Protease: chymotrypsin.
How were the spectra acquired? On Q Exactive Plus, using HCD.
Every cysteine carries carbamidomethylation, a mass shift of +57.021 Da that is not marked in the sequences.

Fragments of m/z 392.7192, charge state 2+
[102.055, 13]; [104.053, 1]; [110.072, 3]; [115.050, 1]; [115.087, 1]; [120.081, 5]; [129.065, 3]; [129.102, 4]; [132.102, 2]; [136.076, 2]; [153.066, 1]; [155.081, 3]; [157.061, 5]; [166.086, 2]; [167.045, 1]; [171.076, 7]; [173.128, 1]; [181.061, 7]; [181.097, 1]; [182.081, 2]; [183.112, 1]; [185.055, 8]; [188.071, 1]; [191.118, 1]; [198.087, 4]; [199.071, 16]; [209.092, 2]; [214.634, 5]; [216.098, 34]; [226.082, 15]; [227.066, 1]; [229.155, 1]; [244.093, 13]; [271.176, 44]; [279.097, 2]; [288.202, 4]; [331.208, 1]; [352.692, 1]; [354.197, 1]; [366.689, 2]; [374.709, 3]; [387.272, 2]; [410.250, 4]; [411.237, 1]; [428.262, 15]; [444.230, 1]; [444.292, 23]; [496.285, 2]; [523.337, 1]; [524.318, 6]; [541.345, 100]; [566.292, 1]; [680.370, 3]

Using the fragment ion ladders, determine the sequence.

Precursor at m/z 392.7192 and 2+, hence neutral mass 783.424 Da.

y ions in order from the C-terminus, measured from water plus a proton (19.018):
y1 132.102: +113.084 = L/I
y2 288.202: +156.100 = R
y3 387.272: +99.070 = V
y4 444.292: +57.020 = G
y5 541.345: +97.053 = P
How far from the last y ion to MH+? 243.09 = a gap that may be D + Q, or E + N, or G + W (this step gives no order)

Together the steps give <gap 243.09>PGVRL, with each open stretch written as its mass. L stands for leucine or isoleucine, which have the same mass.

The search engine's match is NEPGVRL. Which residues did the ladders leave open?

The gap of 243.09 is NE, calculated 243.086.
Peptide mass: 783.424 Da (calculated).

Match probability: 0.99
Ion assignments:
m/z 102.055: imm(E)
m/z 132.102: y1
m/z 155.081: internal PG
m/z 216.098: a2
m/z 226.082: b2-H2O
m/z 227.066: b2-NH3
m/z 244.093: b2
m/z 271.176: y5 2+
m/z 288.202: y2
m/z 387.272: y3
m/z 410.250: internal PGVR
m/z 444.292: y4
m/z 524.318: y5-NH3
m/z 541.345: y5